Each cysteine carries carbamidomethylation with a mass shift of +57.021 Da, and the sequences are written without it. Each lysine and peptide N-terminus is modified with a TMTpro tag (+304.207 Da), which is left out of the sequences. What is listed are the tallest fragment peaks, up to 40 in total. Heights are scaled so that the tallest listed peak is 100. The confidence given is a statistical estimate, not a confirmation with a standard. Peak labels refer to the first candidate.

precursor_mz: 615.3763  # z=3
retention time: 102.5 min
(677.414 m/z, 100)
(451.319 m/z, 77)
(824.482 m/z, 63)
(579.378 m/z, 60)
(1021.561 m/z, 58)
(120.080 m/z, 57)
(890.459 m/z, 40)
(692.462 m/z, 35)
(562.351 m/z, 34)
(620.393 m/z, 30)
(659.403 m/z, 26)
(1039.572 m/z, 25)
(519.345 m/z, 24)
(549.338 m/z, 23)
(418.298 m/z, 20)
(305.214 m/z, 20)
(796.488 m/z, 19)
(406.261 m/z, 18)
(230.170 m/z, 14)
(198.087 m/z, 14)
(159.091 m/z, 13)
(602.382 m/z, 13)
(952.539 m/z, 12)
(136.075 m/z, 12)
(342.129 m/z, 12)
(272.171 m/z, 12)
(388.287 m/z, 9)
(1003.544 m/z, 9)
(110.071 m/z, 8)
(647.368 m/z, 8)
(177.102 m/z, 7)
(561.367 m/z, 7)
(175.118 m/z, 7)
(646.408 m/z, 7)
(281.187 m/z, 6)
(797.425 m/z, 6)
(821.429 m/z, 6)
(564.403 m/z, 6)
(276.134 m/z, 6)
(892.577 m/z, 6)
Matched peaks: 451.319 y1 +K, 579.378 y2 +Q, 692.462 y3 +I, 892.577 y5 +SL, 406.261 b1 +T, 519.345 b2 +I, 620.393 b3 +T, 677.414 b4 +G, 824.482 b5 +F, 952.539 b6 +Q, 1039.572 b7 +S, 561.367 y2-H2O, 562.351 y2-NH3, 602.382 b3-H2O, 659.403 b4-H2O, 1021.561 b7-H2O, 796.488 a5, 276.134 internal-FQ, 120.080 Imm-F, 305.214 tag ion
First choice: TITGFQSLIQK (very high)
Precursor mass error: +0.3 ppm | Matched intensity: 74% | Cleavages seen: 10 of 10 | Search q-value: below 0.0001 | Protein match: Myotubularin-related protein 10 (Mtmr10, Q7TPM9) | Position in protein: 423-433 | Taxon: Mus musculus | Neutral mass: 1843.107 Da | Stretches of unproven order: none

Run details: Species sampled: Mus musculus. Sample details: material: chondrocytes; extract: total protein (unenriched); fraction: 09. Proteolytic enzyme: trypsin. Acquired on Orbitrap Fusion Lumos.